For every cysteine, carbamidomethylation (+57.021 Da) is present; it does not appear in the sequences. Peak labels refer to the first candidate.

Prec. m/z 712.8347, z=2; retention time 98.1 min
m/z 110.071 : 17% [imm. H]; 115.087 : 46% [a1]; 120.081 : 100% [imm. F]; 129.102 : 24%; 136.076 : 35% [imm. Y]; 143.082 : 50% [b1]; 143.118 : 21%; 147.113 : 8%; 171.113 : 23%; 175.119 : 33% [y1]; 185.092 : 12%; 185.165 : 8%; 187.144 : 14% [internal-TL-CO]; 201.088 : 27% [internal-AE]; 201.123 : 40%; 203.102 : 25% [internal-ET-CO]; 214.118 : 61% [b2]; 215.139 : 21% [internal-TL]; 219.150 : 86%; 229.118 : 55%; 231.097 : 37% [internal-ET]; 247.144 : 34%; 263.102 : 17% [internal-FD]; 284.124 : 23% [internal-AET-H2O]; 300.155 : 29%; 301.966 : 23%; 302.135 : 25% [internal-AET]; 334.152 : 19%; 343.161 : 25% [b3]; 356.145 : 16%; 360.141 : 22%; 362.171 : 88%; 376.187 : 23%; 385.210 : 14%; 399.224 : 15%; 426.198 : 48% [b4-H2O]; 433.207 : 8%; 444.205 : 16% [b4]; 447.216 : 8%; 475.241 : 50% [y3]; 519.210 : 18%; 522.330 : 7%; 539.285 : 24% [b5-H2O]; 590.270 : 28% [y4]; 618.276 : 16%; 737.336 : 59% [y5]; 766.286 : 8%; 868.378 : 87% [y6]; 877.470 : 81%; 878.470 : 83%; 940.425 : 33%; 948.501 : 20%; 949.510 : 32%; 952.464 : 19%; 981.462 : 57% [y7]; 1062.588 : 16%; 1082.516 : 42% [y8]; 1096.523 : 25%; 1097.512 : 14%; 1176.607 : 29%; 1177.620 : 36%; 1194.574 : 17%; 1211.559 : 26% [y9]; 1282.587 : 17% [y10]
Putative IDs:
1. (carb)-VAETLMFDYHR (90%)
PTMs: carbamylation on the N-terminus; Formula: C63H93N17O19S; Calculated monoisotopic mass: 1423.6554 Da; Explained intensity: 49%; Bonds covered: 9 of 10; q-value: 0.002; Precursor neutral mass: 1423.655 Da; Order not shown by the fragments: Y9-H10

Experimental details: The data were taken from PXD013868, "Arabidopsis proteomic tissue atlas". Material from Arabidopsis thaliana was analysed. Conditions of this sample: strain: Columbia-0; genotype: wild type. Cleaved with trypsin. Acquisition details: instrument Q Exactive HF, fragmentation HCD.